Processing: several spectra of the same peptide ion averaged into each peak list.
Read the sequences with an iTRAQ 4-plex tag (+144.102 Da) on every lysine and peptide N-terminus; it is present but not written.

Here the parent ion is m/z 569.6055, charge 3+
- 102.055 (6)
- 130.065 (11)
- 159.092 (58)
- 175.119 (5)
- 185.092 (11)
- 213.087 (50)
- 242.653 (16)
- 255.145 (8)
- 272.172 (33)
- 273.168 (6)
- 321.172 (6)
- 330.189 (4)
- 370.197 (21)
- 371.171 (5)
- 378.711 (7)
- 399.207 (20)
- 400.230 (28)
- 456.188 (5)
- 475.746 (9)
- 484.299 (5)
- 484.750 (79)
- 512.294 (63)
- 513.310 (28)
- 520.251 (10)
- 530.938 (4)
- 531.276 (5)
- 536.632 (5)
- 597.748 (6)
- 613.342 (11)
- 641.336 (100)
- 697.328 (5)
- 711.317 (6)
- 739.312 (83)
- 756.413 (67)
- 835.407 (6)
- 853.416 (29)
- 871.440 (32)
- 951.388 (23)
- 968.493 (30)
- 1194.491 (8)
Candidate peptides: {"QGS(ph)LEPDWGLQPR": "very high, 99%"}
Calculated mass: 1705.7947 Da
Matched intensity: 90%
Bond coverage: 9 of 12
Residues the ladder does not order: S3-E5, W8-G9
Annotated peaks:
641.336  b5-H3PO4
739.312  b5
484.750  y8++
756.413  y6
512.294  b4-H3PO4
159.092  imm. W
213.087  PD internal
272.172  y2
871.440  y7
968.493  y8
853.416  b7-H3PO4
513.310  y4
400.230  y3
951.388  b7
370.197  y6-NH3++
399.207  b3-H3PO4
185.092  PD-CO internal
475.746  y8-H2O++
1194.491  b9
255.145  y2-NH3
378.711  y6++
273.168  b1
711.317  a5
102.055  imm. E
456.188  PDWG internal
697.328  PDWGLQ internal
175.119  y1
330.189  b2

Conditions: Species: Mus musculus. Fragmentation mode: HCD.